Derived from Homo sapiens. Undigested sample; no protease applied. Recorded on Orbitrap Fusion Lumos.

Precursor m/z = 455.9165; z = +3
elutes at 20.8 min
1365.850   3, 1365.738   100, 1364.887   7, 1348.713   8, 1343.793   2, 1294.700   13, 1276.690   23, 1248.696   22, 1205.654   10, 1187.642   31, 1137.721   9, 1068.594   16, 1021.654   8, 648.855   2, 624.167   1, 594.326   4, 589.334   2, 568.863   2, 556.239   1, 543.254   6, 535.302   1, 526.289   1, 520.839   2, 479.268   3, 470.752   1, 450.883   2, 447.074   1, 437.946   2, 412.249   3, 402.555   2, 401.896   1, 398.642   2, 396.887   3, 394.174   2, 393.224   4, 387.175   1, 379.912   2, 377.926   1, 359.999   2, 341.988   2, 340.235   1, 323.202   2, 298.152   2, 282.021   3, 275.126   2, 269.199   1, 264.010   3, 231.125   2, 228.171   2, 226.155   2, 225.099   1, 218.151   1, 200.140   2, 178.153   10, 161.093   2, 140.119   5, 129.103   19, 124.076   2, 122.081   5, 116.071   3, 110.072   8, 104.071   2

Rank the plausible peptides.
* REQELRQKHAA (prob. 0.95)

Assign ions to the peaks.
y2 at 161.093, y3 at 298.152, y7^2+ at 412.249, b4 at 543.254, b7^2+ at 470.752, b8 at 1068.594, b9 at 1205.654, b10 at 1276.690, b8-17^2+ at 526.289, b9-18 at 1187.642, b9-18^2+ at 594.326, a10 at 1248.696, precursor at 1365.738, H immonium at 110.072

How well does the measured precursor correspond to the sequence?
The theoretical value, m/z 455.9164, yields a relative error of +0.3 ppm.

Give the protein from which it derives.
Serine/threonine-protein kinase TAO2 (TAOK2, Q9UL54), residues 724 to 734.

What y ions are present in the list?
y2, y3 and y7.

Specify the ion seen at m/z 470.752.
That's b7^2+ at m/z 470.752, in other words the first 7 residues (REQELRQ), charge 2+.